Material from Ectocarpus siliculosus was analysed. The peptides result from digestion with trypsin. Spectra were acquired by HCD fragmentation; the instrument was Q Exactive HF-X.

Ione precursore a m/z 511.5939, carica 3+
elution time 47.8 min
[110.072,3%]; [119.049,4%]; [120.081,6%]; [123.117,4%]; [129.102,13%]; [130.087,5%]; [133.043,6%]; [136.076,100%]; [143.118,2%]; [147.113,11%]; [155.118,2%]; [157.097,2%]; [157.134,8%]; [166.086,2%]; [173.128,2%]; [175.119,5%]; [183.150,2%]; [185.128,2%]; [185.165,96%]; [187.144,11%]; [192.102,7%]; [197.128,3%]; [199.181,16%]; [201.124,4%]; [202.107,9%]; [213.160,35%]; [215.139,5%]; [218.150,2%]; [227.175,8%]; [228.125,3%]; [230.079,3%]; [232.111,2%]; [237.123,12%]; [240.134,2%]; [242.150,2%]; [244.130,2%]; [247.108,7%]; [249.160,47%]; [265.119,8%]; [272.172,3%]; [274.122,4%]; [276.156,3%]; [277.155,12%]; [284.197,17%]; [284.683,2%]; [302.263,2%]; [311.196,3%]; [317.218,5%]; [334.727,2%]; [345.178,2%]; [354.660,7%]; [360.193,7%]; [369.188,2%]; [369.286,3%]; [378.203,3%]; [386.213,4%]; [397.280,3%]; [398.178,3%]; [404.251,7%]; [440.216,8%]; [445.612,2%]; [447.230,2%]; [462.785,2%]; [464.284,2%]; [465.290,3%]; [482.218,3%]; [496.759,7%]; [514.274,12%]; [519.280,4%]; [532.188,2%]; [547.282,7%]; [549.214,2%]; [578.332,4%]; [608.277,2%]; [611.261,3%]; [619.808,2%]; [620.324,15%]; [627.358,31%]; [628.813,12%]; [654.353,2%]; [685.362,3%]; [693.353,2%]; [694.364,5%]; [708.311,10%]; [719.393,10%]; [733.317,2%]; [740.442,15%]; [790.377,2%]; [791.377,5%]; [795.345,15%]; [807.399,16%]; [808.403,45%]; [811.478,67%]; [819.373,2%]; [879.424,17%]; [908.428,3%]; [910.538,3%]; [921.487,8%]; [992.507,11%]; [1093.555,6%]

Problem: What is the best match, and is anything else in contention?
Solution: YLYTLC(+57.02)VTDKEK, confident, 99%

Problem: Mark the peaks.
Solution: 129.102 [y1-H2O], 130.087 [y1-NH3], 133.043 [imm. C(cam)], 136.076 [imm. Y], 147.113 [y1], 249.160 [a2], 276.156 [y2], 277.155 [b2], 345.178 [int TDK], 360.193 [int LYT-H2O], 378.203 [int LYT], 404.251 [y3], 440.216 [b3], 496.759 [y8++], 519.280 [y4], 547.282 [y9++], 619.808 [y10-H2O++], 620.324 [y5], 628.813 [y10++], 654.353 [b5], 685.362 [y11++], 719.393 [y6], 879.424 [y7], 992.507 [y8], 1093.555 [y9]
Apparently also in the isolation window: LVAIIQNPR (2+, m/z 512.32): 175.119 [y1], 213.160 [b2], 272.172 [y2], 284.197 [b3], 386.213 [y3], 397.280 [b4], 514.274 [y4], 627.358 [y5], 740.442 [y6], 811.478 [y7]